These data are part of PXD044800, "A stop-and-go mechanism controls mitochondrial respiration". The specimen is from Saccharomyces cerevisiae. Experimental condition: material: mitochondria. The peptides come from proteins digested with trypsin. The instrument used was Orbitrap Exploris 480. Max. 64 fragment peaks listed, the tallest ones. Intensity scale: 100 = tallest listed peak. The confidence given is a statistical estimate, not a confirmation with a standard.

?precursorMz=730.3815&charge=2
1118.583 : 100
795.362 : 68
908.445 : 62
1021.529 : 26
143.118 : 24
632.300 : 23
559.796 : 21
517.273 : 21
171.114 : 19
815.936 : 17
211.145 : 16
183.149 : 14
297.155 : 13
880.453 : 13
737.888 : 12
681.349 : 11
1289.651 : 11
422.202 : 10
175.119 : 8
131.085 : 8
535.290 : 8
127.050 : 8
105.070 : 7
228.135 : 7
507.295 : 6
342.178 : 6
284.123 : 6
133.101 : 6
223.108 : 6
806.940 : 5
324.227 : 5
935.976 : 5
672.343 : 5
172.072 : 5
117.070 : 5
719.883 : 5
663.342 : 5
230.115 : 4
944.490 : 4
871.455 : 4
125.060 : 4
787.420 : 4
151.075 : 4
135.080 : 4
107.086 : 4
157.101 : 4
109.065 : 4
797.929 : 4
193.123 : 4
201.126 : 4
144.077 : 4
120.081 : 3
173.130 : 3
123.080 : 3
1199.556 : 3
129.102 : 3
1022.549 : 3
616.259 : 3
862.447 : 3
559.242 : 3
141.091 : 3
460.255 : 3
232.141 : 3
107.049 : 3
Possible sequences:
#1 GLGNPLLYDGVE[+57.0215]R 0.70
#2 something unlisted 0.30
Annotation:
mz,ion
143.118,a2
144.077,internal-GN-CO
171.114,b2
172.072,internal-GN
175.119,y1
183.149,internal-PL-CO
211.145,internal-PL
228.135,b3
324.227,internal-PLL
342.178,b4
422.202,b5-NH3
460.255,y3
517.273,y4
535.290,b6-NH3
559.796,y9 2+
632.300,y5
795.362,y6
908.445,y7
1021.529,y8
1118.583,y9
1289.651,y11